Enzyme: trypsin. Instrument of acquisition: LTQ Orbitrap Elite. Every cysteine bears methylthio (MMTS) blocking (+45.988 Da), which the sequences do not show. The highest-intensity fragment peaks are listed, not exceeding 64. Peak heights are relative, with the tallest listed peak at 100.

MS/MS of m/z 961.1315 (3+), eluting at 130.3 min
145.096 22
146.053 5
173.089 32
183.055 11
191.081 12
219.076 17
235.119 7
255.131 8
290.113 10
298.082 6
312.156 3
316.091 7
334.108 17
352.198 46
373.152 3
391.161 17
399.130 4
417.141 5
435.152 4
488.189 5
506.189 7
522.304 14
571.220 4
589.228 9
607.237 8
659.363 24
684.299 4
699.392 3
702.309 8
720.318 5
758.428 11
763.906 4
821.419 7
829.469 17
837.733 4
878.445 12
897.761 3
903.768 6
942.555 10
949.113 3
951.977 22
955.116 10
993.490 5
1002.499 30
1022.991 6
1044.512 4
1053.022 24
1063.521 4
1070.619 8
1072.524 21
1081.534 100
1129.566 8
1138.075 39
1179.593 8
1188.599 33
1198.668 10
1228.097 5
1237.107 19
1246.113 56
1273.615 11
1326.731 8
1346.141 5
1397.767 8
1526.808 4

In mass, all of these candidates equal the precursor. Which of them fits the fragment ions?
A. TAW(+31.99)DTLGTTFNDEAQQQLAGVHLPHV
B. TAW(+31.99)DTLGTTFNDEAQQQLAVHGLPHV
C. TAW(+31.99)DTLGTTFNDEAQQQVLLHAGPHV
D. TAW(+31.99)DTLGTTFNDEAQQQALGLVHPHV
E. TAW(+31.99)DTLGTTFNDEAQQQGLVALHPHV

B

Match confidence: fairly confident
Ion assignments: y3 = 352.198, y5 = 522.304, y6 = 659.363, y7 = 758.428, y8 = 829.469, y9 = 942.555, y10 = 1070.619, y11 = 1198.668, y12 = 1326.731, y13 = 1397.767, y13(2+) = 699.392, y14 = 1526.808, y14(2+) = 763.906, y15(2+) = 821.419, y16(2+) = 878.445, y17(2+) = 951.977, y18(2+) = 1002.499, y19(2+) = 1053.022, y20(2+) = 1081.534, y21(2+) = 1138.075, y22(2+) = 1188.599, y23(2+) = 1246.113, y24(3+) = 903.768, b2 = 173.089, b3 = 391.161, b4 = 506.189, b5 = 607.237, b6 = 720.318, y18-H2O(2+) = 993.490, y19-NH3(2+) = 1044.512, y20-H2O(2+) = 1072.524, y21-NH3(2+) = 1129.566, y22-H2O(2+) = 1179.593, y23-H2O(2+) = 1237.107, y24-H2O(2+) = 1346.141, b3-H2O = 373.152, b5-H2O = 589.228, b6-H2O = 702.309, a2 = 145.096, p-H2O(3+) = 955.116, int. PH = 235.119, int. AW(+31.99) = 290.113, int. W(+31.99)DT-H2O = 417.141, int. W(+31.99)DT = 435.152